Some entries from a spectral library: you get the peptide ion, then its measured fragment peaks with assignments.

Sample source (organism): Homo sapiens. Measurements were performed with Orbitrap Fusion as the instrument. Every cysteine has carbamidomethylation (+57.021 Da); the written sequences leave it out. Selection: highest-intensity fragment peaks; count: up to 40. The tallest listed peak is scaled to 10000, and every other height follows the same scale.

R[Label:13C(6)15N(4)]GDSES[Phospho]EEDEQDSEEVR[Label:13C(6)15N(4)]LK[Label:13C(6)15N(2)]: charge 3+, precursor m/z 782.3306
  136.061|1727
  137.116|838 <y1-H2O>
  152.056|3186
  155.127|763 <y1>
  217.082|1118 <internal SE>
  244.093|892 <internal QD>
  245.076|1685 <internal ED>
  339.165|1166 <b3>
  363.159|920
  424.249|855
  434.321|1764 <y3>
  439.757|1748 <y7(2+)>
  441.678|905 <b8-H3PO4(2+)>
  490.185|1060
  497.273|970 <y8(2+)>
  499.190|1815 <b9-H3PO4(2+)>
  533.389|1906 <y4>
  552.293|782 <y9-H2O(2+)>
  552.788|1077 <y9-NH3(2+)>
  555.237|1124 <b5>
  563.713|890 <b10-H3PO4(2+)>
  616.816|873 <y10-H2O(2+)>
  624.261|1176 <b6-H3PO4>
  662.431|2466 <y5>
  743.349|881
  743.671|2649
  749.349|4963
  749.675|10000 <precursor-H3PO4(3+)>
  753.304|2974 <b7-H3PO4>
  791.473|1884 <y6>
  878.506|4438 <y7>
  882.347|2343 <b8-H3PO4>
  975.517|923 <y8-H2O>
  980.328|1139 <b8>
  993.530|4976 <y8>
  997.372|3398 <b9-H3PO4>
  1095.345|1400 <b9>
  1104.561|880 <y9-NH3>
  1121.588|1417 <y9>
  1126.413|1707 <b10-H3PO4>
Assignment confidence: 90%
Other candidates: R[Label:13C(6)15N(4)]GDS[Phospho]ESEEDEQDSEEVR[Label:13C(6)15N(4)]LK[Label:13C(6)15N(2)] (confidence 5%)

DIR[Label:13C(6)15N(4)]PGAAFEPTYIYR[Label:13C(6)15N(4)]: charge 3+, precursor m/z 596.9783
  120.081|6279 <F immonium>
  136.061|10000
  136.074|913 <Y immonium>
  152.057|6021
  171.113|638 <internal PT-CO>
  173.496|717
  183.149|435
  185.127|1005 <y1>
  192.077|727
  199.107|554 <internal PT>
  216.088|2058
  232.084|459
  248.079|479
  290.054|525
  312.050|1266
  330.061|469
  348.191|546 <y2>
  357.068|762
  395.230|661 <b3>
  411.723|1332 <y6(2+)>
  461.278|1327 <y3>
  475.009|515
  620.344|1215 <b6>
  624.342|2603 <y4>
  663.388|1702 <a7>
  691.380|5088 <b7>
  725.390|2671 <y5>
  735.374|741
  804.431|1207 <y6-H2O>
  810.451|1633 <a8>
  811.469|430
  821.437|679
  822.444|9067 <y6>
  822.603|544
  838.450|2318 <b8>
  852.462|551
  933.464|701
  939.497|1285 <a9>
  967.494|2300 <b9>
  969.475|434
Assignment confidence: 99%